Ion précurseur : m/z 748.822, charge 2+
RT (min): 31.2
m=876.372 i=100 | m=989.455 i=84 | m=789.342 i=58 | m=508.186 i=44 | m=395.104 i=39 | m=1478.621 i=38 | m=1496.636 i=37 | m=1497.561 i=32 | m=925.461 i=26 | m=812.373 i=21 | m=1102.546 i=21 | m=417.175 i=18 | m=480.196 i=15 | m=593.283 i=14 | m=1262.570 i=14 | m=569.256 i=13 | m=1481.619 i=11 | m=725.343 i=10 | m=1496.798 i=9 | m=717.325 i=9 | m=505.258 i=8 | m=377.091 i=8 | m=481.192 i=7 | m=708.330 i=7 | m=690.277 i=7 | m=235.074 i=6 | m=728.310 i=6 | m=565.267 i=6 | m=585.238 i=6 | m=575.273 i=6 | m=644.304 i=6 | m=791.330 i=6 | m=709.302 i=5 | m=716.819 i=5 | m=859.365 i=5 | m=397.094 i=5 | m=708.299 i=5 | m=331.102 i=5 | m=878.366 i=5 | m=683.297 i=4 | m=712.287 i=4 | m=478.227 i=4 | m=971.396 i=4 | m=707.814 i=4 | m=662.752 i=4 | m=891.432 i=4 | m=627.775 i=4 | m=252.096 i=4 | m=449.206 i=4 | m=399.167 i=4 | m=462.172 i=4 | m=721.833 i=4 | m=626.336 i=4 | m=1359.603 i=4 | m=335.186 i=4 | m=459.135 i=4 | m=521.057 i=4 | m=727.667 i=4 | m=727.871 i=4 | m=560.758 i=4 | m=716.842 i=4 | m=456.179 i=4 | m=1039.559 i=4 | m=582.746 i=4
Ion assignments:
- 335.19: y3+ +TSK
- 569.26: y5+ +SM(+15.99)
- 789.34: y7+ +GY
- 876.37: y8+ +S
- 989.46: y9+ +I
- 1102.55: y10+ +I
- 1262.57: y11+ +C(+57.02)
- 235.07: b2+ +M(+15.99)S
- 395.10: b3+ +C(+57.02)
- 508.19: b4+ +I
- 708.30: b6+ +IS
- 505.26: y5-CH4SO+
- 725.34: y7-CH4SO+
- 812.37: y8-CH4SO+
- 925.46: y9-CH4SO+
- 377.09: b3-H2O+
- 644.30: b6-CH4SO+
- 716.82: prec-CH4SO++
- 1496.64: prec+
- 717.33: prec-CH4SO++ 13C
Putative peptide: M(+15.99)SC(+57.02)IISGYSM(+15.99)TSK
P(correct): 99%
Modifications: oxidation on M1, carbamidomethylation on C3 and oxidation on M10 | Calculated mass: 1495.6357 Da | Cleavages seen: 7 of 12 | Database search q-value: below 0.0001 | From protein: Ig-like domain-containing protein (A0A8D0D2N7) | Precursor neutral mass: 1495.629 Da | Residues whose order the peaks leave open: M1-S2, G7-Y8, S9-M10, T11-K13

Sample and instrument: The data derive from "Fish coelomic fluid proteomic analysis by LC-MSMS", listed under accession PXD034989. The digestion used trypsin. Instrument used: timsTOF Pro.